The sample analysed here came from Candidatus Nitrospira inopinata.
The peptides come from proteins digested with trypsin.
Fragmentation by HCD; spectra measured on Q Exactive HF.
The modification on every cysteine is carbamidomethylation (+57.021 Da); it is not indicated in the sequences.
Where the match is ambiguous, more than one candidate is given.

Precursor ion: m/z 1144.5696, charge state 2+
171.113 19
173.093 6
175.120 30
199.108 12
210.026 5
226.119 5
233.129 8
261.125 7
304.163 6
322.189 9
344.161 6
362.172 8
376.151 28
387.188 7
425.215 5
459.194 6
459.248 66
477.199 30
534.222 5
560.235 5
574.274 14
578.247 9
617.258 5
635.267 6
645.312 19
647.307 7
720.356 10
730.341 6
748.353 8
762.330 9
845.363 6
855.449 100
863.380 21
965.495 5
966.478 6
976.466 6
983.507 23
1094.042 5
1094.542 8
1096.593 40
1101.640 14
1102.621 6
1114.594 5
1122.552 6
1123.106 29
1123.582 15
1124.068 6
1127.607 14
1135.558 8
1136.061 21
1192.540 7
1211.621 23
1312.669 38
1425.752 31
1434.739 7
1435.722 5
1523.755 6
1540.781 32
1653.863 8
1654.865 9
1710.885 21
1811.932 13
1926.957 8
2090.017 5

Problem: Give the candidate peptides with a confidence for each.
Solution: TPYDTGLDLTDLQPIADHFR, 0.99

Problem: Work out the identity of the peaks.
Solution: y1+ 175.120 | y2+ 322.189 | y3+ 459.248 | y4+ 574.274 | y5+ 645.312 | y7+ 855.449 | y8+ 983.507 | y9+ 1096.593 | y10+ 1211.621 | y11+ 1312.669 | y12+ 1425.752 | y13+ 1540.781 | y14+ 1653.863 | y15+ 1710.885 | y16+ 1811.932 | y17+ 1926.957 | y18+ 2090.017 | y19++ 1094.042 | b2+ 199.108 | b3+ 362.172 | b4+ 477.199 | b5+ 578.247 | b6+ 635.267 | b7+ 748.353 | b8+ 863.380 | b9+ 976.466 | b11+ 1192.540 | y8-H2O+ 965.495 | y8-NH3+ 966.478 | y13-NH3+ 1523.755 | b3-H2O+ 344.161 | b4-H2O+ 459.194 | b5-H2O+ 560.235 | b6-H2O+ 617.258 | b7-H2O+ 730.341 | b8-H2O+ 845.363 | a2+ 171.113 | a7+ 720.356 | precursor-H2O++ 1135.558 | precursor-NH3++ 1136.061 | internal QP 226.119 | internal PY-CO 233.129 | internal PY 261.125 | internal PYD 376.151 | internal DTGL 387.188 | internal PYDTG 534.222 | internal PYDTGL 647.307 | y19++ iso1 1094.542 | y14+ iso1 1654.865

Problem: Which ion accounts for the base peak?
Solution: m/z 855.449 represents y7+, namely the last 7 residues (PIADHFR), charge 1+.

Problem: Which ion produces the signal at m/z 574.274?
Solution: The m/z 574.274 peak is y4+, meaning the last 4 residues (DHFR), charge 1+.

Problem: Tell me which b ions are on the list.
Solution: b2, b3, b4, b5, b6, b7, b8, b9 and b11.

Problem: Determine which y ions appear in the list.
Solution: y1, y2, y3, y4, y5, y7, y8, y9, y10, y11, y12, y13, y14, y15, y16, y17, y18 and y19.